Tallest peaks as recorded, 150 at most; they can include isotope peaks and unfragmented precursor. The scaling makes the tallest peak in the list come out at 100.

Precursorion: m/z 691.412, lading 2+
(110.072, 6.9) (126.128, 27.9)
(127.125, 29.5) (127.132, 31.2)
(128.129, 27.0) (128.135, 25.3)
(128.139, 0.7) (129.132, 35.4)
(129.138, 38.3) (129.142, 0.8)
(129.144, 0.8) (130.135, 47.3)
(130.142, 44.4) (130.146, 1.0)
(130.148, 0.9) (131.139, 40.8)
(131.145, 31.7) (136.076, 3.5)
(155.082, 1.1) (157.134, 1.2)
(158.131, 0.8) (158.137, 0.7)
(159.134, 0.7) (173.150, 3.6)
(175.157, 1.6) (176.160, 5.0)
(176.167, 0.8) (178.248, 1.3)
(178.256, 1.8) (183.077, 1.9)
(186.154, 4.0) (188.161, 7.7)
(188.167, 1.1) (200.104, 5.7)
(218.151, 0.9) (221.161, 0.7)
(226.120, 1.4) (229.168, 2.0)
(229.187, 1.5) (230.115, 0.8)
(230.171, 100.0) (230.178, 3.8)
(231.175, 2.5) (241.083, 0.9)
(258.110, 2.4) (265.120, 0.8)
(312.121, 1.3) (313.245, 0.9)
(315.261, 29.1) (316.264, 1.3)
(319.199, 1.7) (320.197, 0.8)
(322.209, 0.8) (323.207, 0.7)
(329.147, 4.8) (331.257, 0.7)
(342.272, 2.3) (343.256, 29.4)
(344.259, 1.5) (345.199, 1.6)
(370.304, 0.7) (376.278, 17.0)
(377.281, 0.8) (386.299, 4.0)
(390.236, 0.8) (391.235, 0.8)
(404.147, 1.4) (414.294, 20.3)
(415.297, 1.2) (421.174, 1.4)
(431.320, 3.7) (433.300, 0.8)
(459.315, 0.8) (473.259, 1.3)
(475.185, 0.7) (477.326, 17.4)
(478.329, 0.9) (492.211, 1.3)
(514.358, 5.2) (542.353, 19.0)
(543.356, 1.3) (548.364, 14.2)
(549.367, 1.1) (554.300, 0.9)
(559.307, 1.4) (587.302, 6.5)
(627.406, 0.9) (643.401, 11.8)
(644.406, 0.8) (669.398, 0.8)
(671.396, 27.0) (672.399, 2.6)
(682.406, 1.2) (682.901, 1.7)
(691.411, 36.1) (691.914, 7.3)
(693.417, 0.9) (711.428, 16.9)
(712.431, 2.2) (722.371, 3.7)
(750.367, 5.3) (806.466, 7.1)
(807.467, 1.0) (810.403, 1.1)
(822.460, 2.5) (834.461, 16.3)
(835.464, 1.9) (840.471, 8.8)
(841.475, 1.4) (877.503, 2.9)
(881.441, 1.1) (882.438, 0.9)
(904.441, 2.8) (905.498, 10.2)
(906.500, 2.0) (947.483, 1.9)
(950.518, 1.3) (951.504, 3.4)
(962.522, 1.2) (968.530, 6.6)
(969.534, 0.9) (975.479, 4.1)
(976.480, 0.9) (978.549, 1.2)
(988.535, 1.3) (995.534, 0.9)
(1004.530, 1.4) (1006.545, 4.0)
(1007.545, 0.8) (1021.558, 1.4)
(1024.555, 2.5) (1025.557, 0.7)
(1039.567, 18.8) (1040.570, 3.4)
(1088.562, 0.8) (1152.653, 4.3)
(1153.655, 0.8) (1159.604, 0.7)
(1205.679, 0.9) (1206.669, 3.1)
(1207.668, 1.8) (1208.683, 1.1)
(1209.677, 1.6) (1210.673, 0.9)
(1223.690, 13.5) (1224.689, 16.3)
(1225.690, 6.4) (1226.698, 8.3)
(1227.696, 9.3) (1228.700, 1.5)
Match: [TMT6plex]-IAQEYATK[TMT6plex]
Confidence: 0.99
Monoisotopic mass: 1380.8019 Da; Backbone bonds with an ion: 7 of 7; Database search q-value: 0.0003; Species: Desulfitobacterium hafniense; Precursor neutral mass: 1380.809 Da; Specificity: one end was not made by the enzyme
Marked peaks: tag reporter 126.128 | tag reporter 127.125 | tag reporter 127.132 | tag reporter 128.129 | tag reporter 128.135 | tag reporter 128.139 | tag reporter 129.132 | tag reporter 129.138 | tag reporter 129.142 | tag reporter 129.144 | tag reporter 130.135 | tag reporter 130.142 | tag reporter 130.146 | tag reporter 130.148 | tag reporter 131.139 | tag reporter 131.145 | imm Y 136.076 | AQ internal 200.104 | QE-CO internal 230.115 | tag ion 230.171 | tag ion 13C 231.175 | QE internal 258.110 | a1 315.261 | a1 13C 316.264 | AQE internal 329.147 | b1 343.256 | b1 13C 344.259 | y1 376.278 | y1 13C 377.281 | a2 386.299 | b2 414.294 | b2 13C 415.297 | QEY internal 421.174 | y2-H2O 459.315 | y2 477.326 | y2 13C 478.329 | AQEY internal 492.211 | a3 514.358 | b3 542.353 | b3 13C 543.356 | y3 548.364 | y3 13C 549.367 | a4 643.401 | a4 13C 644.406 | b4 671.396 | b4 13C 672.399 | prec-H2O++ 682.406 | prec-NH3++ 682.901 | prec++ 691.411 | prec++ 13C 691.914 | y4-H2O 693.417 | y4 711.428 | y4 13C 712.431 | a5 806.466 | a5 13C 807.467 | y5-H2O 822.460 | b5 834.461 | b5 13C 835.464 | y5 840.471 | y5 13C 841.475 | a6 877.503 | b6 905.498 | b6 13C 906.500 | y6-H2O 950.518 | y6-NH3 951.504 | y6 968.530 | y6 13C 969.534 | a7 978.549 | b7-H2O 988.535 | b7 1006.545 | b7 13C 1007.545 | y7-H2O 1021.558 | y7 1039.567 | y7 13C 1040.570

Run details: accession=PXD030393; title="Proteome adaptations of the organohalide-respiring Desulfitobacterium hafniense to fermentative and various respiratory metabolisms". This sample is of Desulfitobacterium hafniense DCB-2 origin. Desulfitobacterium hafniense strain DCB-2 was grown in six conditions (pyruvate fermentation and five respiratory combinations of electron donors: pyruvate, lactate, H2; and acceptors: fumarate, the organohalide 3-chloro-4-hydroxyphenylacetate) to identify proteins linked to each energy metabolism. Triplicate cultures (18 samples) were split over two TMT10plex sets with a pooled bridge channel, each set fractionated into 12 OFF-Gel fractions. Enzyme: trypsin. These are HCD spectra acquired on Orbitrap Fusion Lumos.